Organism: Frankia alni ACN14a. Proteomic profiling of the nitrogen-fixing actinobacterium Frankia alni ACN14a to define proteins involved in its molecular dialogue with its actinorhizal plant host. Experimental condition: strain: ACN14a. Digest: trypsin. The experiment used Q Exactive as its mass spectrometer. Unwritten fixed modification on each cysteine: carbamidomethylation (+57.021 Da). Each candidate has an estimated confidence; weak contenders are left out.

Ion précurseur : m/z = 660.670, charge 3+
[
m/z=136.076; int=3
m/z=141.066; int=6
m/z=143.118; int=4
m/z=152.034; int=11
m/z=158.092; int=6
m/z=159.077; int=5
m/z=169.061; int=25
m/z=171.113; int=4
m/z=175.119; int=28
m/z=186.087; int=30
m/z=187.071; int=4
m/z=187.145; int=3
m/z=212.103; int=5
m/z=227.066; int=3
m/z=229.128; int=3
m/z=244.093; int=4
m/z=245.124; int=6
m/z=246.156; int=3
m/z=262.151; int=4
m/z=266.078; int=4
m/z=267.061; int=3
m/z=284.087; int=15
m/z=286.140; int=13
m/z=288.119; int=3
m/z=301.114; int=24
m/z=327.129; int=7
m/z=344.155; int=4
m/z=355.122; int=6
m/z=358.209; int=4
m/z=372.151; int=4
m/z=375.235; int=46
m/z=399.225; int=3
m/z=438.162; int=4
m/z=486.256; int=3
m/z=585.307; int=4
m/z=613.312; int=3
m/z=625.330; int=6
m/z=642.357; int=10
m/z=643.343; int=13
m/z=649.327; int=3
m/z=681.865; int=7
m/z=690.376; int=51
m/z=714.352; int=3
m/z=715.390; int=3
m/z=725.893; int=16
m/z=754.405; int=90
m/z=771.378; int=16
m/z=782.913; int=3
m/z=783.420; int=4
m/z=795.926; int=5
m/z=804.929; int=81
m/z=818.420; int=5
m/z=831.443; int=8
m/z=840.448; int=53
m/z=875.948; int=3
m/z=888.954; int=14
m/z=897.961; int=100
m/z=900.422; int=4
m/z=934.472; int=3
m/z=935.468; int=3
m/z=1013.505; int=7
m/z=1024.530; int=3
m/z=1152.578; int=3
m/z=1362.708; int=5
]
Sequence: GQDATGAPLRLEGTGYFAR (confidence 0.99)
Bond coverage: 14 of 18 | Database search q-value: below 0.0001 | Protein: Peptide deformylase (def, Q0RUN7) | Neutral mass: 1978.988 Da | Order taken from the database: G1-Q2, P8-L9, G15-F17
Assignments:
  136.076 Imm-Y
  141.066 TG-18 internal
  158.092 a_2
  159.077 TG internal
  169.061 b_2-17
  175.119 y_1
  186.087 b_2
  187.071 DA internal
  229.128 y_2-17
  244.093 QD internal
  246.156 y_2
  284.087 b_3-17
  288.119 DAT internal
  301.114 b_3
  344.155 a_4
  355.122 b_4-17
  372.151 b_4
  585.307 y_10^2+
  613.312 y_5
  681.865 y_12-17^2+
  690.376 y_12^2+
  714.352 y_6
  725.893 y_13^2+
  754.405 y_14^2+
  771.378 y_7
  795.926 y_15-18^2+
  804.929 y_15^2+
  831.443 y_16-18^2+
  840.448 y_16^2+
  888.954 y_17-18^2+
  897.961 y_17^2+
  900.422 y_8
  1013.505 y_9
  1152.578 y_10-17
  1362.708 y_12-17